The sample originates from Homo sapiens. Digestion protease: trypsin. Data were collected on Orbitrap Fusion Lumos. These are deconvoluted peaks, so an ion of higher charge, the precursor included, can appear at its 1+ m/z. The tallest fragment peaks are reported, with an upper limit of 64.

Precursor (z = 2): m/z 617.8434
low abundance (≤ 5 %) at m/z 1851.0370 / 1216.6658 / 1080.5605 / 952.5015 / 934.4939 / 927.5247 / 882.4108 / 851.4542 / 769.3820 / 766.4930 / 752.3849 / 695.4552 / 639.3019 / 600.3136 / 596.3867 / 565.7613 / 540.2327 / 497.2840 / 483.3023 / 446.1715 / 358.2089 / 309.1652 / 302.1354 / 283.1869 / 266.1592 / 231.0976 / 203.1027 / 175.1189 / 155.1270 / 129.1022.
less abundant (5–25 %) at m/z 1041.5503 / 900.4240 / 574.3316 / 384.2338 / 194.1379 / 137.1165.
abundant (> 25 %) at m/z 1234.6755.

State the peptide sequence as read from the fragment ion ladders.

A precursor at m/z 617.8434 with charge 2+ means a neutral mass of 1233.672 Da.

y series, C-terminal end first, starting from the mass of water plus a proton (19.018):
y1 155.1270: +136.1092 = K(+8.01)
y2 283.1869: +128.0599 = Q
y3 384.2338: +101.0469 = T
y4 483.3023: +99.0685 = V
y5 596.3867: +113.0844 = L/I
y6 695.4552: +99.0685 = V
y7 766.4930: +71.0378 = A
y9 1041.5503: +275.0573 = maybe C(+57.02) + D; order not shown
Spacing between the final y ion and MH+: 193.13 = a stretch of undetermined residues

Reading the b ions from the N-terminus, with a proton (1.007) as the start:
b ion 194.1379: +193.1306 = a stretch of undetermined residues
b ion 309.1652: +115.0273 = D
b ion 540.2327: +231.0675 = maybe A + C(+57.02); order not shown
b ion 639.3019: +99.0692 = V
b ion 752.3849: +113.0830 = L/I
b ion 851.4542: +99.0693 = V
b ion 952.5015: +101.0473 = T
b ion 1080.5605: +128.0590 = Q
Beyond the last b ion, up to the whole peptide (MH+, less water): 136.11 = K(+8.01)

Given the precursor mass, the b ion at 309.1652 and the y ion at 766.4930 break bonds that are 160.03 apart: C(+57.02)

Result: <gap 193.1306>DC(+57.02)AVLVTQK(+8.01), incomplete where a mass is shown. Mass does not tell L from I, so L stands for either.

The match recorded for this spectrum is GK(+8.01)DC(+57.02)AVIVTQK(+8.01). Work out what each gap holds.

193.1306 Da is GK(+8.01), whose residues add up to 193.131.
Its calculated mass is 1233.672 Da, and the precursor gives 1233.672.

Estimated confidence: 0.99
Assignments:
- 137.1165: y1-H2O
- 155.1270: y1
- 194.1379: b2
- 266.1592: y2-NH3
- 283.1869: y2
- 309.1652: b3
- 384.2338: y3
- 446.1715: int. DC(+57.02)AV
- 483.3023: y4
- 540.2327: b5
- 596.3867: y5
- 639.3019: b6
- 695.4552: y6
- 752.3849: b7
- 766.4930: y7
- 851.4542: b8
- 934.4939: b9-H2O
- 952.5015: b9
- 1041.5503: y9
- 1080.5605: b10
- 1234.6755: p